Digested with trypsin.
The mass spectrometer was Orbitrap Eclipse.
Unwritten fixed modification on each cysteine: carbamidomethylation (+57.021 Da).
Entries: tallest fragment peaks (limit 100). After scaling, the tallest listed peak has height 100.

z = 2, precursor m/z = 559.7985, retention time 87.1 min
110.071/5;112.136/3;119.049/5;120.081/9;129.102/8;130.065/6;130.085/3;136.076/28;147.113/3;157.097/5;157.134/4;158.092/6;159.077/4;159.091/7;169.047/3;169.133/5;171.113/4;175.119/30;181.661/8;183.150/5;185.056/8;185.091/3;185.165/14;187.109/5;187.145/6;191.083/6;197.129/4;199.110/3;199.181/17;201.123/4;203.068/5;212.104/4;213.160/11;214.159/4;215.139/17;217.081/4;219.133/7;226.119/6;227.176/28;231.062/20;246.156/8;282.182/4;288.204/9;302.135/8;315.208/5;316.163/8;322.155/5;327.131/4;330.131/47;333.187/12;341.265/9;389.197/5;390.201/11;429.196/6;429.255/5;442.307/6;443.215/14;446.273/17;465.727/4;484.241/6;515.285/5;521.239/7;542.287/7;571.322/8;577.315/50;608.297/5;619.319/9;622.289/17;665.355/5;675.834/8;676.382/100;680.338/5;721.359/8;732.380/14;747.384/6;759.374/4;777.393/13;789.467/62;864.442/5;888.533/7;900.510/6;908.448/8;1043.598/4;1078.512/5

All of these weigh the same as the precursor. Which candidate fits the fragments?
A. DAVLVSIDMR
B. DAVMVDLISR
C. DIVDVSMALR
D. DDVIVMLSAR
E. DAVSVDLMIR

D, sequence DDVIVMLSAR.

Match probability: 0.99
Annotation: 175.119 y1, 246.156 y2, 333.187 y3, 446.273 y4, 577.315 y5, 676.382 y6, 789.467 y7, 888.533 y8, 231.062 b2, 330.131 b3, 443.215 b4, 542.287 b5, 158.092 y1-17, 316.163 y3-17, 203.068 a2, 302.135 a3, 159.077 int SA, 185.165 int VI-28, 201.123 int LS, 213.160 int VI